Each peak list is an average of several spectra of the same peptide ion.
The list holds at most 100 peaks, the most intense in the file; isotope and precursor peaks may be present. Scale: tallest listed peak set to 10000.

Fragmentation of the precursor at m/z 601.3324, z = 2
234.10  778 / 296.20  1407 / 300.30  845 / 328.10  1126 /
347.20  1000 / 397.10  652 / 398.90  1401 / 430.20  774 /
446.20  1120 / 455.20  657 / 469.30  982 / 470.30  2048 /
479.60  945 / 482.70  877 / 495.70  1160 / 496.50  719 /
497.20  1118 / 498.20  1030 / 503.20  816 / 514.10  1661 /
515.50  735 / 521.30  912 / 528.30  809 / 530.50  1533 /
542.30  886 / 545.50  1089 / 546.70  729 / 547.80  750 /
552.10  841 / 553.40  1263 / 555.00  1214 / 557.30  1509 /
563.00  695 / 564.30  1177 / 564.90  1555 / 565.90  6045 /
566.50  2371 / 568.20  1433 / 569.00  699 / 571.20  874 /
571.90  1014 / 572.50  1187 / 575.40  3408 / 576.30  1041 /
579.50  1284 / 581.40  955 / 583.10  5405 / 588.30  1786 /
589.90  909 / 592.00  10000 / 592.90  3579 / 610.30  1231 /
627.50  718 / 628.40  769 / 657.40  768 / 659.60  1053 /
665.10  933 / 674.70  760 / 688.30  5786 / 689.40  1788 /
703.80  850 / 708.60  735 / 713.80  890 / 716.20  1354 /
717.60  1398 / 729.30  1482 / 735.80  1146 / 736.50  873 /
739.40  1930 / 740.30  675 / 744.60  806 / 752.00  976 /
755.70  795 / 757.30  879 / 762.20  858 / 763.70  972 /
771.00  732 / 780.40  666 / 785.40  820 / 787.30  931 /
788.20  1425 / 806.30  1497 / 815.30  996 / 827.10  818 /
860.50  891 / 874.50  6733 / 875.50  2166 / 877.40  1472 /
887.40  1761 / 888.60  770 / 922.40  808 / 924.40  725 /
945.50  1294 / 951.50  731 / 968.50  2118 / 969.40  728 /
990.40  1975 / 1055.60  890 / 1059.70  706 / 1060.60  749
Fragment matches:
- y2, 234.10
- y3, 347.20
- y4, 446.20
- y5, 575.40
- y6, 688.30
- y7, 874.50
- y8, 945.50
- y9, 1059.70
- y9++, 530.50
- y10++, 565.90
- b4, 328.10
- b5, 514.10
- b6, 627.50
- b9, 968.50
- b10, 1055.60
- b5-NH3, 497.20
- b6-NH3, 610.30
- b7-NH3, 739.40
- b9-NH3, 951.50
- parent-H2O++, 592.00
- y5 13C, 576.30
- y6 13C, 689.40
- b7-NH3 13C, 740.30
- y7 13C, 875.50
- b9 13C, 969.40
Peptide candidates: {"AANAWIEVLSK": "99%"}
Mods: none; Formula: C55H88N14O16; Matched intensity: 40%; Protein: Cytochrome b translation regulator cbp7 (cbp7, O74361); Residues: 231-241; Species: Schizosaccharomyces pombe

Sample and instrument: The sample was obtained from Schizosaccharomyces pombe. The spectra were recorded with CID fragmentation. MS2 resolution: low (0.5 m/z tolerance).